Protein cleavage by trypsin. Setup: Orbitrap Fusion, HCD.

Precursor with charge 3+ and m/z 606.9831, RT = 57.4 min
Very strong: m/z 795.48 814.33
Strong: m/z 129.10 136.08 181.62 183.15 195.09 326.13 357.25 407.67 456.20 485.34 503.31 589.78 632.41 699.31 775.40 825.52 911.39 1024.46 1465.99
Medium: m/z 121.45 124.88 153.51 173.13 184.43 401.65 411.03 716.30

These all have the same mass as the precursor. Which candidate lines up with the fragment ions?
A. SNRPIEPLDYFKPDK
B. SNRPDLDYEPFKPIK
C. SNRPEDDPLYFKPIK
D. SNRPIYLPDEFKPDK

Candidate C. A count of matched b and y ions gives 0 for A, 3 for B, 11 for C and 0 for D.

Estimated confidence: very high, 99%
Peak identities:
* 814.33 = b7
* 795.48 = y6
* 357.25 = y3
* 456.20 = b8^2
* 136.08 = imm Y
* 1024.46 = b9
* 632.41 = y5
* 699.31 = b6
* 407.67 = b7^2
* 129.10 = y1-18
* 911.39 = b8
* 503.31 = y8^2
* 485.34 = y4